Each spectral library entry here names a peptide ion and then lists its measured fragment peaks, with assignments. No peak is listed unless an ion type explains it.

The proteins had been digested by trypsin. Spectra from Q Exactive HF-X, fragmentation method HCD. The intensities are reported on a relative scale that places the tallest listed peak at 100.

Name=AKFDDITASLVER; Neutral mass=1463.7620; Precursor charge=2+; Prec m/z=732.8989
Peak m/z | relative abundance | assignment
---: | ---: | ---:
120.083 | 12 | immonium F
173.131 | 12 | int(SL-28)
175.121 | 23 | y(1)
183.115 | 9 | b(2)-17
185.167 | 10 | int(LV-28)
197.131 | 6 | int(IT-18)
200.142 | 72 | b(2)
201.126 | 12 | int(SL)
213.163 | 9 | int(LV)
215.142 | 22 | int(IT)
304.168 | 18 | y(2)
329.201 | 12 | b(3)-18
347.212 | 21 | b(3)
378.133 | 9 | int(FDD)
403.240 | 5 | y(3)
462.241 | 18 | b(4)
516.321 | 5 | y(4)
577.270 | 17 | b(5)
603.355 | 17 | y(5)
674.393 | 26 | y(6)
690.358 | 13 | b(6)
697.380 | 24 | y(12)^2
723.887 | 7 | prec-18^2
775.441 | 71 | y(7)
888.527 | 33 | y(8)
1003.554 | 28 | y(9)
1118.584 | 81 | y(10)
1265.654 | 100 | y(11)
Posterior probability: 99%

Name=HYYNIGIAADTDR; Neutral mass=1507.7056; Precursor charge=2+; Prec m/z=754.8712
Peak m/z | relative abundance | assignment
---: | ---: | ---:
110.073 | 67 | immonium H
136.078 | 9 | immonium Y
157.136 | 4 | int(IA-28)
175.121 | 23 | y(1)
185.131 | 3 | int(IA)
273.139 | 65 | a(2)
299.143 | 3 | int(YY-28)
301.134 | 100 | b(2)
327.138 | 2 | int(YY)
391.199 | 23 | y(3)
441.183 | 5 | int(YYN)
446.189 | 24 | b(3)-18
464.200 | 12 | b(3)
506.228 | 3 | y(4)
550.251 | 2 | a(4)
561.216 | 2 | b(4)-17
577.266 | 5 | y(5)
578.245 | 13 | b(4)
648.304 | 19 | y(6)
663.333 | 8 | a(5)
691.329 | 16 | b(5)
745.862 | 15 | prec-18^2
746.362 | 16 | prec-17^2
748.352 | 4 | b(6)
761.390 | 6 | y(7)
818.411 | 51 | y(8)
861.439 | 7 | b(7)
931.498 | 13 | y(9)
1003.512 | 2 | b(9)
1045.542 | 26 | y(10)
1118.542 | 3 | b(10)
1191.578 | 3 | y(11)-17
1208.607 | 76 | y(11)
1334.624 | 2 | b(12)
1371.673 | 23 | y(12)
Posterior probability: 99%

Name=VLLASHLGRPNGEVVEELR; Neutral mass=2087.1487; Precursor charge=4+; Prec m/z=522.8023
Peak m/z | relative abundance | assignment
---: | ---: | ---:
110.073 | 19 | immonium H
175.121 | 55 | y(1)
185.167 | 100 | a(2)
213.163 | 34 | b(2)
288.207 | 58 | y(2)
513.825 | 46 | b(10)-18^2
535.630 | 42 | y(14)^3
546.299 | 26 | y(4)
564.640 | 42 | y(15)^3
588.324 | 25 | y(16)^3
588.654 | 37 | y(16)^3+i
608.361 | 26 | b(12)^2
626.016 | 74 | y(17)^3
645.368 | 21 | y(5)
663.710 | 32 | y(18)^3
672.882 | 17 | b(13)^2
677.866 | 63 | y(12)^2
734.410 | 54 | y(13)^2
802.938 | 26 | y(14)^2
846.458 | 36 | y(15)^2
881.979 | 27 | y(16)^2
Posterior probability: 99%

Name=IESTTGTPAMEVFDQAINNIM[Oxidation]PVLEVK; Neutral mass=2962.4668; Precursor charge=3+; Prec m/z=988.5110
Peak m/z | relative abundance | assignment
---: | ---: | ---:
120.083 | 17 | immonium F
129.104 | 7 | y(1)-18
130.088 | 11 | y(1)-17
147.115 | 27 | y(1)
215.142 | 19 | a(2)
229.097 | 7 | int(NN)
243.137 | 31 | b(2)
244.096 | 9 | int(DQ)
246.185 | 33 | y(2)
263.106 | 6 | int(FD)
315.133 | 6 | int(DQA)
330.170 | 8 | b(3)
342.180 | 9 | int(INN)
357.218 | 26 | y(3)-18
375.228 | 38 | y(3)
391.165 | 12 | int(FDQ)
413.212 | 9 | b(4)-18
429.187 | 16 | int(PAME)
439.261 | 15 | int(PVLE)
462.205 | 6 | int(FDQA)
488.315 | 32 | y(4)
489.219 | 8 | int(NNIM[Oxidation])
514.261 | 10 | b(5)-18
528.256 | 13 | int(PAMEV)
672.328 | 34 | b(7)-18
675.327 | 7 | int(PAMEVF)
684.438 | 100 | y(6)
690.340 | 23 | b(7)
767.475 | 11 | y(7)-64
831.478 | 50 | y(7)
858.425 | 7 | b(9)
944.568 | 17 | y(8)
994.601 | 6 | y(9)-64
1058.614 | 19 | y(9)
1100.512 | 5 | b(11)-18
1108.652 | 13 | y(10)-64
1118.522 | 12 | b(11)
1155.620 | 8 | y(10)-17
1172.649 | 42 | y(10)
1217.595 | 11 | b(12)
1285.734 | 22 | y(11)
1356.769 | 10 | y(12)
Posterior probability: 99%

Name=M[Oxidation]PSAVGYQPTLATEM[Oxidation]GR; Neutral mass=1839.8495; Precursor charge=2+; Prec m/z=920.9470
Peak m/z | relative abundance | assignment
---: | ---: | ---:
136.078 | 5 | immonium Y
175.121 | 4 | y(1)
181.100 | 16 | b(2)-64
217.104 | 6 | a(2)
232.144 | 4 | y(2)
245.099 | 41 | b(2)
256.133 | 5 | int(PSA)
292.133 | 4 | int(YQ)
314.121 | 10 | b(3)-18
332.132 | 10 | b(3)
339.171 | 10 | b(4)-64
349.155 | 5 | int(GYQ)
355.204 | 8 | int(PSAV)
375.172 | 4 | a(4)
379.181 | 6 | y(3)
385.160 | 22 | b(4)-18
403.170 | 36 | b(4)
438.241 | 19 | b(5)-64
474.245 | 21 | a(5)
484.226 | 5 | b(5)-18
495.263 | 8 | b(6)-64
502.240 | 45 | b(5)
508.228 | 5 | y(4)
559.264 | 13 | b(6)
609.275 | 13 | y(5)
616.317 | 5 | y(6)-64
658.325 | 8 | b(7)-64
680.314 | 17 | y(6)
694.330 | 4 | a(7)
722.325 | 10 | b(7)
786.390 | 15 | b(8)-64
793.397 | 7 | y(7)
850.390 | 15 | b(8)
888.946 | 24 | prec-64^2
911.942 | 9 | prec-18^2
927.503 | 36 | y(9)-64
991.502 | 100 | y(9)
1055.564 | 12 | y(10)-64
1102.528 | 6 | y(10)-17
1119.562 | 29 | y(10)
1218.633 | 7 | y(11)-64
1275.650 | 27 | y(12)-64
1282.630 | 14 | y(11)
1339.651 | 58 | y(12)
1374.724 | 9 | y(13)-64
1438.721 | 17 | y(13)
1509.759 | 7 | y(14)
Posterior probability: 99%